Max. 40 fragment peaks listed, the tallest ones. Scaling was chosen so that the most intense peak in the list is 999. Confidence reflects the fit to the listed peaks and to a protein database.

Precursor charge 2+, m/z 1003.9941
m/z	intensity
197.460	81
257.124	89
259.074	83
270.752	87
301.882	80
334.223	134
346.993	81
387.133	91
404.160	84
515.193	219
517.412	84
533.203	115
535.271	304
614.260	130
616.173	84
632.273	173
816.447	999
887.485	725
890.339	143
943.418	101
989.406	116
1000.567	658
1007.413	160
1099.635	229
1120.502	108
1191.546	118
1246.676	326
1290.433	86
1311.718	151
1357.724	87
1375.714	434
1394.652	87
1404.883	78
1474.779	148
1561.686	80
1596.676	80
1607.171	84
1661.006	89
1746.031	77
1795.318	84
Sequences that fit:
1. EM(+15.99)QQVEM(+15.99)VIAPAITTEGK, 0.90
Mods: oxidation on M2 and oxidation on M7 | Calculated monoisotopic mass: 2005.9700 Da | Error: +1.8 ppm | Bonds covered: 8 of 17 | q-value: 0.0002 | From protein: IMP dehydrogenase family protein (cbdbA329, A0A916KLT5) | Protein positions: 356-373 | Taxon: Dehalococcoides mccartyi | Neutral mass: 2005.974 Da
Interpreted peaks: int. QQ = 257.124, b2-H2O = 259.074, b3-H2O = 387.133, int. M(+15.99)QQ = 404.160, b4-H2O = 515.193, b4 = 533.203, y5 = 535.271, b5-H2O = 614.260, b5 = 632.273, y8 = 816.447, y9 = 887.485, b7-H2O = 890.339, b8-CH4SO = 943.418, b8-H2O = 989.406, y10 = 1000.567, b8 = 1007.413, y11 = 1099.635, b9 = 1120.502, b10 = 1191.546, y12 = 1246.676, y13-CH4SO = 1311.718, y13 = 1375.714, y14 = 1474.779

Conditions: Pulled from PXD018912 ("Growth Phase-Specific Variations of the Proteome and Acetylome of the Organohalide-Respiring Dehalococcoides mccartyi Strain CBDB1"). organism=Dehalococcoides mccartyi CBDB1. Recorded for this sample: strain: CBDB1; material: cells; medium: carbonate-buffered synthetic medium with acetate, hydrogen and 1,2,3-trichlorobenzene. The protease here was trypsin.